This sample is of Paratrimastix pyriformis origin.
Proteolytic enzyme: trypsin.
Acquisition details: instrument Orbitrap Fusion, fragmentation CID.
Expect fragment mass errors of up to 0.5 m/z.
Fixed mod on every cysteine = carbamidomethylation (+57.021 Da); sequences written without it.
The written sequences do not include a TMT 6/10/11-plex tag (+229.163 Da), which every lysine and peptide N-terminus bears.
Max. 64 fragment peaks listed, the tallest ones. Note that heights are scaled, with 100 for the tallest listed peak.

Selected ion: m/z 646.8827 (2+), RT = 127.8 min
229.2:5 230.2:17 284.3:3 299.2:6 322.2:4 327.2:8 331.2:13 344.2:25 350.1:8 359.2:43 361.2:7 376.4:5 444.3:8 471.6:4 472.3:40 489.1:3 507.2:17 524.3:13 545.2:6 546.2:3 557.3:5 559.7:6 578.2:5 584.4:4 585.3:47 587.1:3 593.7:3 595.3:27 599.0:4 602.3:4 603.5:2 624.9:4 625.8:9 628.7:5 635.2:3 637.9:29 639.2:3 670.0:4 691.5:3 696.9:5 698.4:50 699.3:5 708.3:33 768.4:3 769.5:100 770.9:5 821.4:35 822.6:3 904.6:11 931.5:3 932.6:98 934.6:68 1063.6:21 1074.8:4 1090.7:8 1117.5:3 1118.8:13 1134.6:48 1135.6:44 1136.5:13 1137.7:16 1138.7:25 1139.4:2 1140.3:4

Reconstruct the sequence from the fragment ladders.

Precursor m/z 646.8827, charge 2+, neutral mass 1291.751 Da.

In the y series, reading runs from the C-terminus and begins at water plus a proton (19.018):
y2 361.2: +342.2 = maybe R + W; order not shown
y3 524.3: +163.1 = Y
y4 595.3: +71.0 = A
y5 708.3: +113.0 = L/I
y6 821.4: +113.1 = L/I
y7 934.6: +113.2 = L/I
The last y ion falls 358.2 short of MH+, which corresponds to E with the terminal +229.16

Starting from a proton (1.007), the b series reads from the N-terminus:
b1 359.2: +358.2 = E with the terminal +229.16
b2 472.3: +113.1 = L/I
b3 585.3: +113.0 = L/I
b4 698.4: +113.1 = L/I
b5 769.5: +71.1 = A
b6 932.6: +163.1 = Y
b7 1118.8: +186.2 = W
From the last b ion to the whole peptide (MH+, less water): 155.9 = R

Match = ELILAYWR, mass (calc.) = 1291.749 Da. These steps cannot tell L from I.

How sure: 0.99
Interpreted peaks: a1 at 331.2, y2-NH3 at 344.2, b1 at 359.2, y2 at 361.2, a2 at 444.3, b2 at 472.3, y3-NH3 at 507.2, y3 at 524.3, a3 at 557.3, b3 at 585.3, y4 at 595.3, precursor-H2O^2 at 637.9, b4 at 698.4, b4 iso1 at 699.3, y5 at 708.3, b5 at 769.5, y6 at 821.4, y6 iso1 at 822.6, a6 at 904.6, b6 at 932.6, y7 at 934.6, a7 at 1090.7, b7 at 1118.8